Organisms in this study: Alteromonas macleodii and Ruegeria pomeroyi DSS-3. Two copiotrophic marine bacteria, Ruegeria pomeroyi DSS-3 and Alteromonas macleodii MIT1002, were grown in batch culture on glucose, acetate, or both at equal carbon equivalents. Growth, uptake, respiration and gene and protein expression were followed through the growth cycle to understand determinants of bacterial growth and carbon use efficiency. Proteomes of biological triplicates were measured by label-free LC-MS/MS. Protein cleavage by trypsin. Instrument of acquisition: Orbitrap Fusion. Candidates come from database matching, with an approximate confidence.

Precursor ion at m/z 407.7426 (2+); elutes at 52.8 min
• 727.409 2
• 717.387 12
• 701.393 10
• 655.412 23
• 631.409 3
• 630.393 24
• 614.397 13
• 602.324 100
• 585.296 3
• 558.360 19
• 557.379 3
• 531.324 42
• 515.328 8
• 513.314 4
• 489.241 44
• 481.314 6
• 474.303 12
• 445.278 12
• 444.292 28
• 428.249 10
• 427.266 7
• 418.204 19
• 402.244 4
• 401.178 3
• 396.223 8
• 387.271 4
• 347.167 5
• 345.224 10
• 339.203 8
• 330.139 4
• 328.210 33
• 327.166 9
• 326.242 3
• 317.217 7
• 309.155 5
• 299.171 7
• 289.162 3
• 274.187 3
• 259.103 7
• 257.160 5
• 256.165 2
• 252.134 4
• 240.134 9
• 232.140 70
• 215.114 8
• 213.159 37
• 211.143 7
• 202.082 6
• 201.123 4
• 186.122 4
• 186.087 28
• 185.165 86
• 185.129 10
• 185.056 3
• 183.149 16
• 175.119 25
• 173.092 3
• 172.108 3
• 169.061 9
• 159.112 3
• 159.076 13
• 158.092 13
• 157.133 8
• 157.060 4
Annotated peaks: y1 +R at 175.119, y2 +G at 232.140, y3 +D at 347.167, y4 +A at 418.204, y5 +A at 489.241, y6 +L at 602.324, y7 +V at 701.393, b2 +LV at 213.159, b3 +L at 326.242, y1-NH3 at 158.092, y2-NH3 at 215.114, y3-NH3 at 330.139, y4-NH3 at 401.178, y6-NH3 at 585.296, a2 at 185.165, int. LA-CO at 157.133, int. LA at 185.129, int. LAA at 256.165
Possible sequences:
* LVLAADGR [confident, 99%]
Modified residues: none
Elemental formula: C35H63N11O11
Theoretical neutral mass: 813.4709 Da
Precursor error: -0.3 ppm
Cleavages seen: 7 of 7
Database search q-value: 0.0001
Protein match: 2-octaprenyl-6-methoxyphenol hydroxylase, putative (SPO1371, Q5LTP2)
Apparently also in the isolation window: SAPLQGLK, 2+, precursor 407.24. Ions: b2 at 159.076, y3 at 317.217, y4 at 445.278, y5 at 558.360, y6 at 655.412